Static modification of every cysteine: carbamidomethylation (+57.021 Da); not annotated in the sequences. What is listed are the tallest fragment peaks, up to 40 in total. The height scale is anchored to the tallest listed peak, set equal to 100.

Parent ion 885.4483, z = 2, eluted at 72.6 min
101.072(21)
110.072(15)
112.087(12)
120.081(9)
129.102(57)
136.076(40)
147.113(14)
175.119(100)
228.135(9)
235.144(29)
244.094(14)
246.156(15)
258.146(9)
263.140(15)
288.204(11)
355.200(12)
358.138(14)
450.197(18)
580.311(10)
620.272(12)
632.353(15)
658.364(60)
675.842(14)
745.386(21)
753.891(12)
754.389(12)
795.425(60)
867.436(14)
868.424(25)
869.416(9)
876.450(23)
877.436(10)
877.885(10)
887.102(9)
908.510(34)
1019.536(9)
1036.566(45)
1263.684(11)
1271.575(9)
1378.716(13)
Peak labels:
* 101.07 = imm Q
* 110.07 = imm H
* 112.09 = imm R-NH3
* 136.08 = imm Y
* 175.12 = y1
* 228.14 = internal VQ
* 235.14 = a2
* 244.09 = internal QD
* 246.16 = y2
* 263.14 = b2
* 358.14 = internal QDN
* 620.27 = b5
* 632.35 = y11^2
* 658.36 = y6
* 745.39 = y13-NH3^2
* 753.89 = y13^2
* 754.39 = y13^2 13C
* 795.43 = y7
* 876.45 = parent-NH3^2
* 908.51 = y8
* 1019.54 = y9-NH3
* 1036.57 = y9
* 1263.68 = y11
* 1378.72 = y12
Top hit: YVQDNIQLHGQQVAR selected as M+1 - about even / YVQ(deam)DNIQLHGQQVAR - about even

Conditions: The sample comes from Homo sapiens. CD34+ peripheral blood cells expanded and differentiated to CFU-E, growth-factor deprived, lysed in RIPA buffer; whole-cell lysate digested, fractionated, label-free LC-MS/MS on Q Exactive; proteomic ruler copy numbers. Experimental condition: strain: primary erythroid progenitor (CFU-E) cells; material: whole cell lysate; clinical group: healthy donor; treatment: unstimulated, growth factor deprived; method: label-free LC-MS/MS, Q Exactive. Protease: trypsin. The fragments were produced by HCD.